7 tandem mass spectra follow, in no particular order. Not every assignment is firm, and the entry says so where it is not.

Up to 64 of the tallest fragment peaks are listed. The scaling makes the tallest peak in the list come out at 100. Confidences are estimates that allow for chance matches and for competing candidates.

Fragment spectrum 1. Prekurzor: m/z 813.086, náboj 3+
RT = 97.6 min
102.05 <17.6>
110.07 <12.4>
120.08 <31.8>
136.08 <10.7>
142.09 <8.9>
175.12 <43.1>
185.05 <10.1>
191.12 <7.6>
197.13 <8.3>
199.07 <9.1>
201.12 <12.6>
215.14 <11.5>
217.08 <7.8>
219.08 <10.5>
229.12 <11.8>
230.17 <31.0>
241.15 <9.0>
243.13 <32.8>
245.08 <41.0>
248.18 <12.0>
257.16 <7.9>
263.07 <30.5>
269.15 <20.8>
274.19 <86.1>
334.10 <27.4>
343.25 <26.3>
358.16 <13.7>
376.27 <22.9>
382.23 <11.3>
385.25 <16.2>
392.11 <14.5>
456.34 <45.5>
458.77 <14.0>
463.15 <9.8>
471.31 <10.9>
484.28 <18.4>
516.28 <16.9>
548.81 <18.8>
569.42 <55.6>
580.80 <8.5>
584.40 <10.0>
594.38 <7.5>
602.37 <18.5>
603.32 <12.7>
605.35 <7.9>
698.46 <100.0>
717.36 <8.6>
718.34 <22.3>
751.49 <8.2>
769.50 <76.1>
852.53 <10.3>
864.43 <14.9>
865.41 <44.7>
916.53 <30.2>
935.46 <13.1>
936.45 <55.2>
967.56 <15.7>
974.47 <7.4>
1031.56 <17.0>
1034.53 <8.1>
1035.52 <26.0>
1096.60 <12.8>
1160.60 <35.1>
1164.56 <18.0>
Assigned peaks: 175.12 (y1 +R), 274.19 (y2 +V), 718.34 (y6), 865.41 (y7 +F), 936.45 (y8 +A), 1035.52 (y9 +V), 1164.56 (y10 +E), 343.25 (b1 +[+229.1629]-L), 456.34 (b2 +L), 569.42 (b3 +L), 698.46 (b4 +E), 769.50 (b5 +A), 916.53 (b6 +M[+15.9949]), 1031.56 (b7 +D), 1160.60 (b8 +E), 257.16 (y2-NH3), 751.49 (b5-H2O), 852.53 (b6-CH4SO), 967.56 (b7-CH4SO), 1096.60 (b8-CH4SO), 199.07 (internal TS[+27.9949]-H2O), 201.12 (internal EV-CO), 215.14 (internal LE-CO), 217.08 (internal TS[+27.9949]), 219.08 (internal AM[+15.9949]), 229.12 (internal EV), 243.13 (internal LE), 245.08 (internal DE), 263.07 (internal M[+15.9949]D), 334.10 (internal AM[+15.9949]D), 358.16 (internal DEL), 392.11 (internal M[+15.9949]DE), 463.15 (internal EAM[+15.9949]D), 102.05 (Imm-E), 120.08 (Imm-F), 230.17 (cleaved tag)
ID: [+229.1629]-LLLEAM[+15.9949]DELEVAFNNTS[+27.9949]VR
Conf.: uncertain
Next best: [+229.1629]-LLLEAM[+15.9949]DELEVAFNNT[+27.9949]SVR [uncertain]
The site of the modification is ambiguous.
From protein: Acetyl-CoA carboxylase 2 (Acacb, E9Q4Z2) | Residues: 1558-1576

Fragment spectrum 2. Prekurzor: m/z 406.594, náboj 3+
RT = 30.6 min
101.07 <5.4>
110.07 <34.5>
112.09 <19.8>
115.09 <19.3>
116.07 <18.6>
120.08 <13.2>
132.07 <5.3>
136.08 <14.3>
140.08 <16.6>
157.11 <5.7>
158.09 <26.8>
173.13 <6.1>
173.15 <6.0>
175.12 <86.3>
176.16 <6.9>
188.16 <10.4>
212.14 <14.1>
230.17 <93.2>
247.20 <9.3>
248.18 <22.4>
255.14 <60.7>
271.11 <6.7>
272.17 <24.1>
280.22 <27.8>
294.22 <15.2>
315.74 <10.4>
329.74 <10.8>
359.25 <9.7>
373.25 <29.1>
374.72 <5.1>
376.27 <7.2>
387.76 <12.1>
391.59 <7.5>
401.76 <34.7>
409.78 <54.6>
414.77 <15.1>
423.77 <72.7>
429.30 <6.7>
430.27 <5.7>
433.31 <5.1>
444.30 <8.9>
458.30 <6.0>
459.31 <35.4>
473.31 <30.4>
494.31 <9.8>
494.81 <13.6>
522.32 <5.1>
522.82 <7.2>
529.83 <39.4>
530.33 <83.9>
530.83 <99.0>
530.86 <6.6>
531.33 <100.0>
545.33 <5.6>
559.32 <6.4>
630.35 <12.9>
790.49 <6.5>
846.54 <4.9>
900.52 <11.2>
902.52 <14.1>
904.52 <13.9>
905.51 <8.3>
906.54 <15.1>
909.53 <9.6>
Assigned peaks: 175.12 (y1 +R), 272.17 (y2 +P), 559.32 (y5 +STV), 630.35 (y6 +A), 294.22 (b1++ +[+229.1629]-K[+229.1629]), 329.74 (b2++ +A), 373.25 (b3++ +S), 846.54 (b4 +T), 423.77 (b4++), 473.31 (b5++ +V), 157.11 (y1-H2O), 158.09 (y1-NH3), 255.14 (y2-NH3), 414.77 (b4-H2O++), 112.09 (Imm-R-NH3), 230.17 (cleaved tag)
ID: [+229.1629]-K[+229.1629]ASTVPR as its M+1 isotope
Conf.: secure
Chemical formula: C48[13C]8H99N13[15N]2O14 | Monoisotopic mass: 1215.7705 Da | From protein: HAUS augmin-like complex subunit 8 (Haus8, Q99L00) | Residues: 62-68

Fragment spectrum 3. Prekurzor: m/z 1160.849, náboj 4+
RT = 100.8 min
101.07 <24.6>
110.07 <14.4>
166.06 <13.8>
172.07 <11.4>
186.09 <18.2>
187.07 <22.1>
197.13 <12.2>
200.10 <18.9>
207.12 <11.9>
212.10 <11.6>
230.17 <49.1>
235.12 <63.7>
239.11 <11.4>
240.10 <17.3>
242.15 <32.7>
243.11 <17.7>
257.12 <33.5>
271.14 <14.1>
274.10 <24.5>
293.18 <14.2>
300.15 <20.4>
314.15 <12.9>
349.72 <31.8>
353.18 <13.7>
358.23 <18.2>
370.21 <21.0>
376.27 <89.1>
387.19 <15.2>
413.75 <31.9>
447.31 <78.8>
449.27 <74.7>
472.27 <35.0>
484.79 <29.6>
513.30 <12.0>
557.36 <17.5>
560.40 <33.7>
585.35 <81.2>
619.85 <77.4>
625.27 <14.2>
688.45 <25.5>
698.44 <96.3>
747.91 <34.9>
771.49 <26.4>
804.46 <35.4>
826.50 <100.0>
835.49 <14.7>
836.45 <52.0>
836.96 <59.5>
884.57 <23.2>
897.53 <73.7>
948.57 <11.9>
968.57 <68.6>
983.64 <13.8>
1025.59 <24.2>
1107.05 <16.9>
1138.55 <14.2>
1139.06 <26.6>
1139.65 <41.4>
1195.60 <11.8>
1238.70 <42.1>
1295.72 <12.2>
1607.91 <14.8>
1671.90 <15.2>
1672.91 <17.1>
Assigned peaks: 376.27 (y1 +K[+229.1629]), 447.31 (y2 +A), 560.40 (y3 +L), 688.45 (y4 +Q), 835.49 (y5 +M[+15.9949]), 948.57 (y6 +L), 1671.90 (y12), 836.45 (y12++), 1138.55 (y18++), 358.23 (b1 +[+229.1629]-Q), 472.27 (b2 +N), 585.35 (b3 +L), 698.44 (b4 +L), 826.50 (b5 +Q), 897.53 (b6 +A), 968.57 (b7 +A), 1025.59 (b8 +G), 1238.70 (b10 +NV), 1295.72 (b11 +G), 771.49 (y5-CH4SO), 884.57 (y6-CH4SO), 983.64 (y7-CH4SO), 1607.91 (y12-CH4SO), 804.46 (y12-CH4SO++), 557.36 (a3), 172.07 (internal GN), 186.09 (internal GQ), 187.07 (internal GE), 200.10 (internal QA), 207.12 (internal PH-CO), 235.12 (internal PH), 242.15 (internal LQ), 243.11 (internal AGN), 257.12 (internal QQ), 271.14 (internal QAA), 274.10 (internal SGE), 300.15 (internal GEL), 314.15 (internal AAGN), 370.21 (internal LQQ), 387.19 (internal SGEL), 625.27 (internal PHFQD), 101.07 (Imm-Q), 110.07 (Imm-H), 230.17 (cleaved tag), 836.96 (y12++ M+1), 1139.06 (y18++ M+1), 1672.91 (y12 M+1)
ID: [+229.1629]-QNLLQAAGNVGQASGELLQQIGESDTDPHFQDVLM[+15.9949]QLAK[+229.1629] as its M+2 isotope
Conf.: probable
Chemical formula: C194[13C]8H327N53[15N]2O67S | Monoisotopic mass: 4637.3801 Da | From protein: Talin-1 (Tln1, P26039) | Residues: 635-673

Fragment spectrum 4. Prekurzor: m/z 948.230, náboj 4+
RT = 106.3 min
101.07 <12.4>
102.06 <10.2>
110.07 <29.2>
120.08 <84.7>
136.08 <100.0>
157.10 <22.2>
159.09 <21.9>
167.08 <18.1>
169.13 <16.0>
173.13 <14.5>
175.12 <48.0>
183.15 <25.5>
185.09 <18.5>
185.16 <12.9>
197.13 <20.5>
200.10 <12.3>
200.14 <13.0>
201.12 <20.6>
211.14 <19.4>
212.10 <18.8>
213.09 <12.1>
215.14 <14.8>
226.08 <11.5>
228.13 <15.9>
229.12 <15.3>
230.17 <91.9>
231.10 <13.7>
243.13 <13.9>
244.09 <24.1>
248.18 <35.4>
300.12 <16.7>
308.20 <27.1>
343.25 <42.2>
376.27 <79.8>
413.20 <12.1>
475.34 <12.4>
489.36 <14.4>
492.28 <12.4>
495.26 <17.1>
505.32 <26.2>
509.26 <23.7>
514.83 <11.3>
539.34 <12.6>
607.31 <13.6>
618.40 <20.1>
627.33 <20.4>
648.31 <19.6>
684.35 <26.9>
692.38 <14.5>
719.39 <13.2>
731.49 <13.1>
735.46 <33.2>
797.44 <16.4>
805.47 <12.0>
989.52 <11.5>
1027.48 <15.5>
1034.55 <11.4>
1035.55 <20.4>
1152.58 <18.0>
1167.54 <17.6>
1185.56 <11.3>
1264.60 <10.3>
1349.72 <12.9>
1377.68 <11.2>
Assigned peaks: 175.12 (y1 +R), 514.83 (y6++), 627.33 (b3 +[+229.1629]-SYF), 684.35 (b4 +G), 797.44 (b5 +L), 1027.48 (b7 +DD), 1185.56 (b9 +AS), 1167.54 (b9-H2O), 101.07 (Imm-Q), 102.06 (Imm-E), 110.07 (Imm-H), 120.08 (Imm-F), 136.08 (Imm-Y), 230.17 (cleaved tag)
ID: [+229.1629]-SYFGLDDASLENIAQDLNM[+15.9949]SVDDFK[+229.1629]VHLR as its M+3 isotope
Conf.: favoured
Next best: [+229.1629]-SYFGLDDASLEN[+0.9840]IAQDLNM[+15.9949]SVDDFK[+229.1629]VHLR as its M+2 isotope [outside chance]
The 1 Da shift has two readings: isotope or deamidation.
From protein: T-cell-specific guanine nucleotide triphosphate-binding protein 1 (Tgtp1, Q62293) | Residues: 304-332

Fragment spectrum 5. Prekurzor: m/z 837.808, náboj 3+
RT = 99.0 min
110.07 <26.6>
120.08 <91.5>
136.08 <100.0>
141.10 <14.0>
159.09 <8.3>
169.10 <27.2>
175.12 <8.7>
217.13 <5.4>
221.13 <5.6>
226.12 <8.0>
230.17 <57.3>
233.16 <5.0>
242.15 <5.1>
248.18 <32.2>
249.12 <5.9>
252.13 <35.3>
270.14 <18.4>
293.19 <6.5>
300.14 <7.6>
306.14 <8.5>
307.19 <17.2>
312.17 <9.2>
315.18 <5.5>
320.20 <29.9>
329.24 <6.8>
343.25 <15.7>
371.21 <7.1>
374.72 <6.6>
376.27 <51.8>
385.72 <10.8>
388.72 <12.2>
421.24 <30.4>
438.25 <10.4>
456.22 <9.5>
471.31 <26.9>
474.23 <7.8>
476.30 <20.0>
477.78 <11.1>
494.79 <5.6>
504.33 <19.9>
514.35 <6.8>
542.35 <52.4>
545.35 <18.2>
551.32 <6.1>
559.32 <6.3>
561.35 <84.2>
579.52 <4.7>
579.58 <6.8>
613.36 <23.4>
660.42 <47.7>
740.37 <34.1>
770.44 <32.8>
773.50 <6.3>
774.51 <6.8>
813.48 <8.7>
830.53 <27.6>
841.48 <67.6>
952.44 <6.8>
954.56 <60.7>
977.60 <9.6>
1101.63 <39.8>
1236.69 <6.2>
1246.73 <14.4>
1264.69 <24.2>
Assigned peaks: 376.27 (y1 +K[+229.1629]), 504.33 (y2 +Q), 561.35 (y3 +G), 660.42 (y4 +V), 773.50 (y5 +I), 830.53 (y6 +G), 977.60 (y7 +F), 1246.73 (y10 +PAT), 343.25 (b1 +[+229.1629]-L), 471.31 (b2 +Q), 542.35 (b3 +A), 770.44 (b5 +PM), 841.48 (b6 +A), 954.56 (b7 +L), 1101.63 (b8 +F), 1264.69 (b9 +Y), 514.35 (a3), 813.48 (a6), 1236.69 (a9), 141.10 (internal AP-CO), 169.10 (internal AP), 221.13 (internal TF-CO), 249.12 (internal TF), 252.13 (internal PAT-H2O), 270.14 (internal PAT), 300.14 (internal APM), 306.14 (internal TFG), 474.23 (internal PATFG), 120.08 (Imm-F), 136.08 (Imm-Y), 230.17 (cleaved tag), 774.51 (y5 M+1)
ID: [+229.1629]-LQAPMALFYPATFGIVGQK[+229.1629] as its M+1 isotope
Conf.: secure
Chemical formula: C114[13C]8H190N24[15N]2O28S | Monoisotopic mass: 2509.4173 Da | From protein: Actin-related protein 8 (Actr8, Q8R2S9) | Residues: 386-404

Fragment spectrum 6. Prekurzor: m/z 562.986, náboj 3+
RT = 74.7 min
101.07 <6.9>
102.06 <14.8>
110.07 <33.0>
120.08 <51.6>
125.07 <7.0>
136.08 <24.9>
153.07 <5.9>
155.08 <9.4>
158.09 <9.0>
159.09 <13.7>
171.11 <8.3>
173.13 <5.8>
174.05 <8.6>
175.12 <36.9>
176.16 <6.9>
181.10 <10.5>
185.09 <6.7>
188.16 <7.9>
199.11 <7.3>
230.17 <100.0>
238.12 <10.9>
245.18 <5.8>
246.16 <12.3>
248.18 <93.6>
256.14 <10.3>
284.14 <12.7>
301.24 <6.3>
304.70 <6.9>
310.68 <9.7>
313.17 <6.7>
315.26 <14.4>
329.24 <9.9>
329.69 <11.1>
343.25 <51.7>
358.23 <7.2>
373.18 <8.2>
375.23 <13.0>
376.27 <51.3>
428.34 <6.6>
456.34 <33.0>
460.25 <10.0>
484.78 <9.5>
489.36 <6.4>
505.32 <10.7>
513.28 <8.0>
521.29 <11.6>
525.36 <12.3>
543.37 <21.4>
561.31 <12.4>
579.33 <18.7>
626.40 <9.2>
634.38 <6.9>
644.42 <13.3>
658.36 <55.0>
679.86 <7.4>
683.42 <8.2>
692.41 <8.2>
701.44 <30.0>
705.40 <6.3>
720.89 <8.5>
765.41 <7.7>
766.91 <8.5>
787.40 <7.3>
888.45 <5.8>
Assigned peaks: 175.12 (y1 +R), 375.23 (y3 +SI), 561.31 (y4 +W), 658.36 (y5 +P), 329.69 (y5++), 787.40 (y6 +E), 888.45 (y7 +T), 343.25 (b1 +[+229.1629]-L), 456.34 (b2 +L), 543.37 (b3 +S), 644.42 (b4 +T), 701.44 (b5 +G), 158.09 (y1-NH3), 525.36 (b3-H2O), 626.40 (b4-H2O), 683.42 (b5-H2O), 315.26 (a1), 428.34 (a2), 102.06 (Imm-E), 159.09 (Imm-W), 230.17 (cleaved tag)
ID: [+229.1629]-LLSTGPTEPWSIR as its M+1 isotope
Conf.: secure
Chemical formula: C74[13C]4H125N18[15N]O22 | Monoisotopic mass: 1684.9351 Da | From protein: Bromodomain-containing protein 8 (Brd8, Q8R3B7) | Residues: 10-22

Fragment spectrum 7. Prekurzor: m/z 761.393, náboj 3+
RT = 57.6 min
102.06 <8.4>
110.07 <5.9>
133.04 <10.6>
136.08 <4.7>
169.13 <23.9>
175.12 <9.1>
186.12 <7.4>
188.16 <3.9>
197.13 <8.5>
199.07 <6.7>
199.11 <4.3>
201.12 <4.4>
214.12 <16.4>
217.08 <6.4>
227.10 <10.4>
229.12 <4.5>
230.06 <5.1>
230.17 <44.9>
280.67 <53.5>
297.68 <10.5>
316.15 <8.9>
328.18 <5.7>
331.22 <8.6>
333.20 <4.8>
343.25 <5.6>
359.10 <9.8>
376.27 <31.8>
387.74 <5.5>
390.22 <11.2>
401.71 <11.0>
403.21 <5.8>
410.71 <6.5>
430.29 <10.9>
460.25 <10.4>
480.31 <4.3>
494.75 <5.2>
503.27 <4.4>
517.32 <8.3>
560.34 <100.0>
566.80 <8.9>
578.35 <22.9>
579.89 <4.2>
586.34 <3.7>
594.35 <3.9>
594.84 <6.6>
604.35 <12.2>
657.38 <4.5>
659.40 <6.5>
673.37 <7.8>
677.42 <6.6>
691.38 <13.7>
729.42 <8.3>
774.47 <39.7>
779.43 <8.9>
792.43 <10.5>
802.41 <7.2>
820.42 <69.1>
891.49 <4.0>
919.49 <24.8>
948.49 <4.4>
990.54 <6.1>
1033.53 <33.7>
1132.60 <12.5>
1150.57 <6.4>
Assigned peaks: 376.27 (y1 +K[+229.1629]), 578.35 (y2 +W[+15.9949]), 677.42 (y3 +V), 774.47 (y4 +P), 387.74 (y4++), 990.54 (y6 +SE), 1150.57 (y7 +C[+57.0215]), 331.22 (b1 +[+229.1629]-T), 430.29 (b2 +V), 517.32 (b3 +S), 604.35 (b4 +S), 691.38 (b5 +S), 820.42 (b6 +E), 919.49 (b7 +V), 1033.53 (b8 +N), 1132.60 (b9 +V), 560.34 (y2-H2O), 659.40 (y3-H2O), 586.34 (b4-H2O), 673.37 (b5-H2O), 802.41 (b6-H2O), 792.43 (a6), 316.15 (internal SEV), 102.06 (Imm-E), 133.04 (Imm-C(cam)), 230.17 (cleaved tag)
ID: [+229.1629]-TVSSSEVNVC[+57.0215]SEPVW[+15.9949]K[+229.1629]
Conf.: favoured

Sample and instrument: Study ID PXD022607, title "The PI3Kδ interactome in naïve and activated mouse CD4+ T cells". Sample origin: Mus musculus. Recorded for this sample: material: CD4+ T cell blasts; extract: streptavidin affinity purification; mixed: p110δ-AviTag vs control pull-down, unstimulated vs TCR-stimulated. Enzymatic digestion was performed using trypsin. Precursors were fragmented using HCD; instrument: Q Exactive Plus.